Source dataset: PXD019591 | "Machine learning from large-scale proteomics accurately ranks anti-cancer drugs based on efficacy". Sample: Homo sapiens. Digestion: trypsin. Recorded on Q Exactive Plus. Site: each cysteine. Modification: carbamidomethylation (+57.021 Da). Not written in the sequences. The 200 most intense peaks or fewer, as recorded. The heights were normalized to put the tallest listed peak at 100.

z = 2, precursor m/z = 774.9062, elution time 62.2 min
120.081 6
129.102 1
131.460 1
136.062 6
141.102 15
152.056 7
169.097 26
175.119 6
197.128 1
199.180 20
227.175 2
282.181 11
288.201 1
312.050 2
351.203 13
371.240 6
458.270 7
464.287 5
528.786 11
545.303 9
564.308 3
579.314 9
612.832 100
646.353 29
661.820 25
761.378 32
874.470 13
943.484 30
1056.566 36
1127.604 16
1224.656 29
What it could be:
- LIPALS(ph)LDTSSPVR: confident, 99%
Modifications: phosphorylation on S6; Chemical formula: C65H114N17O24P; Bond coverage: 8 of 13; Organism: Homo sapiens; Measured neutral mass: 1547.798 Da
Marked peaks: 175.119 = y1 +R, 371.240 = y3 +PV, 458.270 = y4 +S, 545.303 = y5 +S, 646.353 = y6 +T, 761.378 = y7 +D, 874.470 = y8 +L, 661.820 = y12(2+), 227.175 = b2 +LI, 943.484 = y9-H3PO4, 1056.566 = y10-H3PO4, 528.786 = y10-H3PO4(2+), 1127.604 = y11-H3PO4, 564.308 = y11-H3PO4(2+), 1224.656 = y12-H3PO4, 612.832 = y12-H3PO4(2+), 199.180 = a2, 141.102 = int(PA-CO), 169.097 = int(PA), 197.128 = int(PV), 282.181 = int(IPA)